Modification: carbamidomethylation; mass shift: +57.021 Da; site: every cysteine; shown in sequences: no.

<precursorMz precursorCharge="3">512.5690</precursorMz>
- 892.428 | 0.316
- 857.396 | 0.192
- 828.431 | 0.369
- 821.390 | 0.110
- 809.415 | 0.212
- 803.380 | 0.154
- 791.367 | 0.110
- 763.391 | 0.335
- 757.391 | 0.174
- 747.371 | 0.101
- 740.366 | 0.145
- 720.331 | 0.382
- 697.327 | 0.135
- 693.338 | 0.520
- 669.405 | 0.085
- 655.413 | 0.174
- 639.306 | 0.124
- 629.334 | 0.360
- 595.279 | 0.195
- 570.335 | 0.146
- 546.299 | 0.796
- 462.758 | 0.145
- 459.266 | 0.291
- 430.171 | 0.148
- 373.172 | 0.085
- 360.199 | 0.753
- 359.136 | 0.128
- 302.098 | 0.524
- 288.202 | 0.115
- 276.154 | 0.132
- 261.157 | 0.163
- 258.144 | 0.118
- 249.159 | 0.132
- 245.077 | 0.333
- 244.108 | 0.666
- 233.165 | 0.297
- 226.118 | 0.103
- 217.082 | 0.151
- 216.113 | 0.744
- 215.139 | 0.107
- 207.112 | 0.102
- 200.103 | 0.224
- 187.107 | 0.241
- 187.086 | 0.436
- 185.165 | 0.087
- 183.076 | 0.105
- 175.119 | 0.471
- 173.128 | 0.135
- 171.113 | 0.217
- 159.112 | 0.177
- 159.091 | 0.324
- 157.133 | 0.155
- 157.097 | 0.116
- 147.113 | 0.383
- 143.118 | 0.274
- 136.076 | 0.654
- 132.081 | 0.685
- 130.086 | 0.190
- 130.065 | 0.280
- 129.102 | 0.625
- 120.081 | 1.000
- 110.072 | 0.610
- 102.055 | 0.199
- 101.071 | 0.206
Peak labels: 175.119: y1 +R, 360.199: y3 +GQ, 459.266: y4 +V, 546.299: y5 +S, 693.338: y6 +M[Oxidation], 821.390: y7 +Q, 892.428: y8 +A, 244.108: b2 +GW, 359.136: b3 +D, 629.334: y6-64, 757.391: y7-64, 803.380: y7-18, 828.431: y8-64, 216.113: a2, 302.098: int(DEG), 101.071: immonium Q, 102.055: immonium E, 159.091: immonium W
Proposed peptides:
  GWDEGVAQM[Oxidation]SVGQR 99%
Modifications: oxidation on M9; Elemental formula: C63H98N20O23S; Calculated mass: 1534.6834 Da; Precursor error: +1.1 ppm; Backbone bonds with an ion: 9 of 13; Residues whose order the peaks leave open: G1-W2, E4-V6, G12-Q13

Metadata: Sample from Danio rerio. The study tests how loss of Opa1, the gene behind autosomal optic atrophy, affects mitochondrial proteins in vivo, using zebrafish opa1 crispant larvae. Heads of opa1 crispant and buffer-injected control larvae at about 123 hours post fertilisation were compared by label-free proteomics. Conditions of this sample: material: larval heads. Proteins were digested with trypsin. Recorded on Q Exactive. Note that fragments of known charge are reported as if singly charged.